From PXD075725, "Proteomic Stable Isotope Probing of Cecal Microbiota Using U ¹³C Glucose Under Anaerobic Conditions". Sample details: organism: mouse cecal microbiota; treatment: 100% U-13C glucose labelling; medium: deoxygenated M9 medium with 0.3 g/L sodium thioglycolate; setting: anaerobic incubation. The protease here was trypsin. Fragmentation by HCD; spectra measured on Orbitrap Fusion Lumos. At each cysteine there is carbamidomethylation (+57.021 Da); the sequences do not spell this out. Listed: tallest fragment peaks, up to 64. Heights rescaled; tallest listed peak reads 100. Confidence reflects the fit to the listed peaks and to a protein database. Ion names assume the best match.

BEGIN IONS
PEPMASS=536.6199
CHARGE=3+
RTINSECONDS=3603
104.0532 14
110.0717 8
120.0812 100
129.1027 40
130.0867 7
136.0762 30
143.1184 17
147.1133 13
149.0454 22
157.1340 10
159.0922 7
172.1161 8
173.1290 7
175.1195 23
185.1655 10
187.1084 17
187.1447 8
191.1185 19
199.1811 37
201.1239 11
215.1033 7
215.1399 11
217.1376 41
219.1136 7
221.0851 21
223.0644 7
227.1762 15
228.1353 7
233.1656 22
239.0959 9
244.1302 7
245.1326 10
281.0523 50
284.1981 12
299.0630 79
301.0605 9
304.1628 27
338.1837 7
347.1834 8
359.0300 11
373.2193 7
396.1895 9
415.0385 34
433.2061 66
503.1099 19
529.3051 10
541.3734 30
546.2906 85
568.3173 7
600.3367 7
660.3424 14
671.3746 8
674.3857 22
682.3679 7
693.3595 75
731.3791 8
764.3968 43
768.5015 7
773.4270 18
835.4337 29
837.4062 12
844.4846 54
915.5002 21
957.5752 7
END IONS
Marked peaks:
175.1195  y_1 +R
304.1628  y_2 +E
433.2061  y_3 +E
546.2906  y_4 +I
693.3595  y_5 +F
347.1834  y_5 2+
764.3968  y_6 +A
835.4337  y_7 +A
682.3679  y_12 2+
245.1326  b_2 +MI
660.3424  b_6
773.4270  b_7 +L
915.5002  b_9 +AA
217.1376  a_2
191.1185  internal AF-CO
219.1136  internal AF
244.1302  internal DK
104.0532  imm M
120.0812  imm F
Possible sequences:
- MIDKTALAAFIEER (prob. 99%)
Modified residues: none
Elemental formula: C71H118N18O22S
Calculated mass: 1606.8389 Da
Precursor mass error: -0.6 ppm
Matched intensity: 45%
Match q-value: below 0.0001
Measured neutral mass: 1606.838 Da
Stretches of unproven order: M1-I2, D3-A6